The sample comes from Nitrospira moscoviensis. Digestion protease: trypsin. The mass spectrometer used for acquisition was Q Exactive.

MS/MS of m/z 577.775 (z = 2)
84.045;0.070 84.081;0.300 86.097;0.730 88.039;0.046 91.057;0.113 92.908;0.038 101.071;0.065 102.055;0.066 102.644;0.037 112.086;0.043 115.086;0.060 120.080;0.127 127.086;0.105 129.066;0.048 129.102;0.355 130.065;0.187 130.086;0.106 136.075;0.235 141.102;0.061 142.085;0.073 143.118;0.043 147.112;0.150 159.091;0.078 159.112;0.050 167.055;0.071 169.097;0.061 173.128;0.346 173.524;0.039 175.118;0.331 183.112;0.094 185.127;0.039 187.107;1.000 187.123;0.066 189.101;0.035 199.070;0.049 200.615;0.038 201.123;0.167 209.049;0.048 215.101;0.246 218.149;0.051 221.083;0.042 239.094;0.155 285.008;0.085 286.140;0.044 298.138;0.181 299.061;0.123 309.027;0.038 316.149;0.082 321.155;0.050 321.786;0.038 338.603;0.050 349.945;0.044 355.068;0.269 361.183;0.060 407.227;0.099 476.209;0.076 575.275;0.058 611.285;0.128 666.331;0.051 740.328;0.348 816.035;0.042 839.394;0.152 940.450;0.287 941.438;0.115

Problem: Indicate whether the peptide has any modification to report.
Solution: None to report.

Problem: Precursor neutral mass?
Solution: Mass (neutral) 1153.535 Da, computed as (m/z − 1.00728) × 2.

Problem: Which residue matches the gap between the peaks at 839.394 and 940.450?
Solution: Measured gap 101.056 versus residue mass 101.048: a match to threonine (T).

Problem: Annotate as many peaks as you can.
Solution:
mz,ion
175.118,y(1)
611.285,y(4)
740.328,y(5)
839.394,y(6)
940.450,y(7)
215.101,b(2)
316.149,b(3)
321.155,y(2)-NH3
298.138,b(3)-H2O
88.039,a(1)
187.107,a(2)
84.045,immonium E-H2O
102.055,immonium E
112.086,immonium R-NH3
136.075,immonium Y
159.091,immonium W

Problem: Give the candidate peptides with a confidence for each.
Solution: DVTVESWYR, 0.99

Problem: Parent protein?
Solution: Lipid A export ATP-binding/permease protein MsbA (msbA, A0A0K2GHZ7), residues 384 to 392.